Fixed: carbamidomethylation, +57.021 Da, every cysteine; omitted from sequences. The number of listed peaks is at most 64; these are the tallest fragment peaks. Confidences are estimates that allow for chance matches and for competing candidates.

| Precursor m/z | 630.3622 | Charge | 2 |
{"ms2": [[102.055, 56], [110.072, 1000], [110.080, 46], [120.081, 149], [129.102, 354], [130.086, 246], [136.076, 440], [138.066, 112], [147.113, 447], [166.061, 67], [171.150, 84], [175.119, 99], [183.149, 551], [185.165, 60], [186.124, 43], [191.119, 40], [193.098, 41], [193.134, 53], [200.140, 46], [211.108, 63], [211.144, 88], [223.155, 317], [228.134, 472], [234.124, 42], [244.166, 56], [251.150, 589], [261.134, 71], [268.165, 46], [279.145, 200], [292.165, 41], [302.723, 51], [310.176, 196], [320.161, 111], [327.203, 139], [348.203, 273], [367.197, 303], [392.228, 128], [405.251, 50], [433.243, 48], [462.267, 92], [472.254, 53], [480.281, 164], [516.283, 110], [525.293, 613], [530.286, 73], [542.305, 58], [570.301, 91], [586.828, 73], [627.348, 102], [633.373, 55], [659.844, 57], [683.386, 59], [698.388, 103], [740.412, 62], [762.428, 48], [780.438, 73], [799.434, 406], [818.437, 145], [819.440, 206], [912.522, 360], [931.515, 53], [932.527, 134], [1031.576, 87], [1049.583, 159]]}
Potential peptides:
1. PIHLTAFLGYK [very strong]
Chemical formula: C62H94N14O14
Theoretical neutral mass: 1258.7074 Da
Precursor mass error: +1.9 ppm
Species: Caenorhabditis elegans
Measured neutral mass: 1258.710 Da
Peak annotations:
immonium H	110.072
y9(2+)	525.293
IH internal	251.150
a2	183.149
y1	147.113
immonium Y	136.076
y7	799.434
y8	912.522
y1-18	129.102
IH-28 internal	223.155
y3	367.197
b3	348.203
y1-17	130.086
y2	310.176
y4	480.281
y9	1049.583
immonium F	120.081
b9-18	932.527
TAF internal	320.161
y9-18(2+)	516.283
y6	698.388
y5	627.348
y4-18	462.267
b2	211.144
y9-18	1031.576
b7	780.438
b6	633.373
b2-18	193.134
LTAF internal	433.243
b7-18	762.428
y2-18	292.165

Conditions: Organisms in this study: Caenorhabditis elegans and Homo sapiens. Proteins were proteolysed with trypsin. Instrument: Q Exactive HF; fragmentation: HCD.